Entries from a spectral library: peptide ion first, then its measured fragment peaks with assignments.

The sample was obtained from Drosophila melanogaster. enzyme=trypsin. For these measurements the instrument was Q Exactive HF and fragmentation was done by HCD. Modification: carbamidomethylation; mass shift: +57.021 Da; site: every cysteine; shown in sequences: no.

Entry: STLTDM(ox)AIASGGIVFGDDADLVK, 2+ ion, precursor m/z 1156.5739
Mz = 217.136; rel = 8.5
Mz = 274.405; rel = 8.5
Mz = 284.159; rel = 12.8; assignment = b3-H2O
Mz = 302.771; rel = 11.3
Mz = 359.264; rel = 9.1; assignment = y3
Mz = 387.134; rel = 13.2
Mz = 387.198; rel = 8.9
Mz = 398.132; rel = 8.3
Mz = 418.198; rel = 28.3
Mz = 435.156; rel = 13.7; assignment = int. TDM(ox)A
Mz = 545.333; rel = 23.8; assignment = y5
Mz = 548.241; rel = 10.3
Mz = 660.356; rel = 12.6; assignment = y6
Mz = 700.296; rel = 13.2
Mz = 718.310; rel = 15.3; assignment = b7-H2O
Mz = 736.318; rel = 14.0; assignment = b7
Mz = 785.397; rel = 8.8
Mz = 832.406; rel = 32.1; assignment = y8
Mz = 833.392; rel = 11.4
Mz = 929.458; rel = 27.7
Mz = 979.460; rel = 45.6; assignment = y9
Mz = 980.478; rel = 9.9
Mz = 986.538; rel = 8.1
Mz = 1001.951; rel = 10.9
Mz = 1034.439; rel = 9.1
Mz = 1042.536; rel = 9.1
Mz = 1078.542; rel = 39.1; assignment = y10
Mz = 1248.649; rel = 12.2; assignment = y12
Mz = 1249.634; rel = 9.6
Mz = 1305.660; rel = 41.7; assignment = y13
Mz = 1306.698; rel = 12.2
Mz = 1392.699; rel = 61.2; assignment = y14
Mz = 1453.724; rel = 9.2
Mz = 1463.742; rel = 100.0; assignment = y15
Mz = 1576.799; rel = 26.5; assignment = y16
Mz = 1577.836; rel = 23.8
Mz = 1647.837; rel = 11.9; assignment = y17
Mz = 1648.898; rel = 12.1
Mz = 1655.816; rel = 10.0
Mz = 1672.755; rel = 42.4
Match probability: 0.99